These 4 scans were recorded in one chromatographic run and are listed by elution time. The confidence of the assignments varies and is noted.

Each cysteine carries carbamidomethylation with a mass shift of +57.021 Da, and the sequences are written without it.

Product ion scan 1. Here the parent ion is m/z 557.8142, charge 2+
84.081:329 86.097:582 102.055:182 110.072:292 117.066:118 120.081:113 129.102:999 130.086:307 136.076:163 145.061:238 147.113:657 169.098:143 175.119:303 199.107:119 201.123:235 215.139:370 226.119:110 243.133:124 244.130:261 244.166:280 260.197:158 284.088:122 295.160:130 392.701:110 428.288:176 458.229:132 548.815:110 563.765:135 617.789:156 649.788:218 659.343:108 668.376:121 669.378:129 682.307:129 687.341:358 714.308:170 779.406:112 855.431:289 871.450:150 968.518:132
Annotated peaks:
* 147.113 = y1 +K
* 260.197 = y2 +L
* 428.288 = y4 +PA
* 687.341 = b7
* 392.701 = b8^2+ +P
* 855.431 = b9 +A
* 968.518 = b10 +L
* 129.102 = y1-18
* 130.086 = y1-17
* 102.055 = a1
* 659.343 = a7
* 84.081 = immonium K-17
* 86.097 = immonium L/I
Assignment: ERGGSSLPALK, likely

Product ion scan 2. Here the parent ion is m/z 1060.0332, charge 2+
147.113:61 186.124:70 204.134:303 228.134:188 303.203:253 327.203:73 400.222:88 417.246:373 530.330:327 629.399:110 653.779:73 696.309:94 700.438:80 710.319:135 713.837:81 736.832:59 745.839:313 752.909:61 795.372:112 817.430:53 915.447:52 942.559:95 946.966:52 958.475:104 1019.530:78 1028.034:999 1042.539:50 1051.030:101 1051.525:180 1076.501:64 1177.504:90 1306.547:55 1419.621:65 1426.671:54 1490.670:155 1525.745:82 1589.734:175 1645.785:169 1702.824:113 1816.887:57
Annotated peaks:
* 147.113 = y1 +K
* 204.134 = y2 +G
* 303.203 = y3 +V
* 417.246 = y4 +N
* 1702.824 = b14
* 958.475 = b16^2+ +NV
* 186.124 = y2-18
* 400.222 = y4-17
* 1051.030 = parent-18^2+
* 1051.525 = parent-17^2+
Assignment: AYSEKVIDHYENPRNVGK, long shot

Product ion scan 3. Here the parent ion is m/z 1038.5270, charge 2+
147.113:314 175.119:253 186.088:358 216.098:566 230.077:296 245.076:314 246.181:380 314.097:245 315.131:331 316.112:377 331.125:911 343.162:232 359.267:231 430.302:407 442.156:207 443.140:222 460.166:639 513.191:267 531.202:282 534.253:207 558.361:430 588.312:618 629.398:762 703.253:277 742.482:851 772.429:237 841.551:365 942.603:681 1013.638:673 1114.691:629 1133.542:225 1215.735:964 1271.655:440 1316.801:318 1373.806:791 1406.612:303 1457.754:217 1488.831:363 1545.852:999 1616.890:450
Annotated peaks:
* 147.113 = y1 +K
* 246.181 = y2 +V
* 359.267 = y3 +I
* 430.302 = y4 +A
* 558.361 = y5 +Q
* 629.398 = y6 +A
* 742.482 = y7 +L
* 841.551 = y8 +V
* 942.603 = y9 +T
* 1013.638 = y10 +A
* 1114.691 = y11 +T
* 1215.735 = y12 +T
* 1373.806 = y14 +GT
* 1488.831 = y15 +D
* 1545.852 = y16 +G
* 1616.890 = y17 +A
* 216.098 = b2 +TN
* 331.125 = b3 +D
* 460.166 = b4 +E
* 531.202 = b5 +A
* 703.253 = b7 +GD
* 314.097 = b3-17
* 442.156 = b4-18
* 443.140 = b4-17
* 513.191 = b5-18
* 230.077 = internal ND
* 245.076 = internal DE
* 316.112 = internal DEA
Assignment: TNDEAGDGTTTATVLAQAIVK, near certain

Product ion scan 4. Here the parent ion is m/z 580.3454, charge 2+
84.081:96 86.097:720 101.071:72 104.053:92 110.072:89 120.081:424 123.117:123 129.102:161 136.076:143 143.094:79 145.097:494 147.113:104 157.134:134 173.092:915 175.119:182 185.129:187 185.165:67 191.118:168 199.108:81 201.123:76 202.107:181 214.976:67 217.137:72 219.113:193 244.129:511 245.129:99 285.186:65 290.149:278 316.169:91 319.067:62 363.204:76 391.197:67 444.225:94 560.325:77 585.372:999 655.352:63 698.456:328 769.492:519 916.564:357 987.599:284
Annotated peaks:
* 175.119 = y1 +R
* 585.372 = y5
* 698.456 = y6 +L
* 769.492 = y7 +A
* 916.564 = y8 +F
* 987.599 = y9 +A
* 173.092 = b2 +TA
* 244.129 = b3 +A
* 391.197 = b4 +F
* 444.225 = b5-18
* 145.097 = a2
* 363.204 = a4
* 157.134 = internal AL-28
* 185.129 = internal AL
* 191.118 = internal AF-28
* 201.123 = internal LS
* 219.113 = internal AF
* 290.149 = internal AAF
* 86.097 = immonium L/I
* 120.081 = immonium F
Assignment: TAAFALPLLSR, near certain

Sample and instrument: Enzyme used for proteolysis: trypsin. Instrument and fragmentation method: Q Exactive HF-X, HCD.